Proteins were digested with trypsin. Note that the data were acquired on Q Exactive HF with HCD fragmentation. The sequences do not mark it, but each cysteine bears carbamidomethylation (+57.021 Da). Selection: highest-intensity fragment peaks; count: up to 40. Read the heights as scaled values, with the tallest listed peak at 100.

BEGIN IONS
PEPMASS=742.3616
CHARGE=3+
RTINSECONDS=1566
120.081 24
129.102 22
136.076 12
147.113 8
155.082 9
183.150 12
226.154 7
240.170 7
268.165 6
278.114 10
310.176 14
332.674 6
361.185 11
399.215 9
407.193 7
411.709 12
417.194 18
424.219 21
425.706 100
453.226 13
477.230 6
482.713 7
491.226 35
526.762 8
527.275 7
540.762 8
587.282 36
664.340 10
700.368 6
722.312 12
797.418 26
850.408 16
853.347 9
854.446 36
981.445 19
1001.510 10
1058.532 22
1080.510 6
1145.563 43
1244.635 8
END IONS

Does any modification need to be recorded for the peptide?
No modification to report.

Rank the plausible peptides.
KPDVSHGEMVSGFGPIYNYK [almost certain]

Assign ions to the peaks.
imm. F at 120.081; y1-18 at 129.102; imm. Y at 136.076; y1 at 147.113; int(GP) at 155.082; b2 at 226.154; int(GPI) at 268.165; int(YN) at 278.114; y2 at 310.176; b6(2+) at 332.674; b7(2+) at 361.185; y6(2+) at 399.215; y3-17 at 407.193; b8-17(2+) at 417.194; y3 at 424.219; b8(2+) at 425.706; b9-17(2+) at 482.713; b9(2+) at 491.226; b10(2+) at 540.762; y4 at 587.282; b6 at 664.340; y5 at 700.368; y6 at 797.418; b8 at 850.408; y7 at 854.446; b9 at 981.445; y8 at 1001.510; y9 at 1058.532; b10 at 1080.510; y10 at 1145.563; y11 at 1244.635

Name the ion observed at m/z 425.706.
At m/z 425.706: b8(2+), corresponding to the first 8 residues (KPDVSHGE), charge 2+.